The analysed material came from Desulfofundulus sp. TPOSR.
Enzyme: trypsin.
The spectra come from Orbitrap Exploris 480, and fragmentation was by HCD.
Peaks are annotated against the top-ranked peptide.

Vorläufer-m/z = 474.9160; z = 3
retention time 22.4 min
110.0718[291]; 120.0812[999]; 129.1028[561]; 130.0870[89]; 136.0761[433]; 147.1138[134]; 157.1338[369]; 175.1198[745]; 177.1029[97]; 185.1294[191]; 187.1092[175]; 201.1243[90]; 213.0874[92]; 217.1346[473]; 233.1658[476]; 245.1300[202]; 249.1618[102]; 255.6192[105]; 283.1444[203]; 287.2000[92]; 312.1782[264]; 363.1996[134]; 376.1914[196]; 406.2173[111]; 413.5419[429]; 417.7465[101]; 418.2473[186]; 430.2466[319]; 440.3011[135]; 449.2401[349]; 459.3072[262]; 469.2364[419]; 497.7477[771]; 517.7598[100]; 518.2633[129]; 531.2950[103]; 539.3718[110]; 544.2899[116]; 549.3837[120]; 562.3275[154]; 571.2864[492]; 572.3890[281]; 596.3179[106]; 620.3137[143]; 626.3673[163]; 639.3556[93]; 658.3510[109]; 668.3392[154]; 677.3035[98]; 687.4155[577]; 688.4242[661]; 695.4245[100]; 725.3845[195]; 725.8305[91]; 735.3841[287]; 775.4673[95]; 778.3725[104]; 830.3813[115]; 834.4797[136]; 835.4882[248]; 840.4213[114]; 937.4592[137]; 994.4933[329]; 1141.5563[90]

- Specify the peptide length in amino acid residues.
  Its length is 12 residues.

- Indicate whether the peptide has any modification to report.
  Modifications to report: none.

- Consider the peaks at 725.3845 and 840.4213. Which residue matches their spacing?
  Spacing 115.0368 -> aspartate (D), residue mass 115.0269.

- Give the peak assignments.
  imm H 110.0718, imm F 120.0812, imm Y 136.0761, a2 157.1338, y1 175.1198, b2 185.1294, PD internal 213.0874, PF-CO internal 217.1346, PF internal 245.1300, y2 312.1782, y5++ 363.1996, y10+++ 413.5419, y3 449.2401, y7++ 469.2364, y8++ 497.7477, y4 562.3275, y9++ 571.2864, y5 725.3845, y6 840.4213, y7 937.4592, y8 994.4933, y9 1141.5563

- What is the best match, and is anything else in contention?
  LAPFGPDYLHHR
Match confidence: 99%
Also possible: none in contention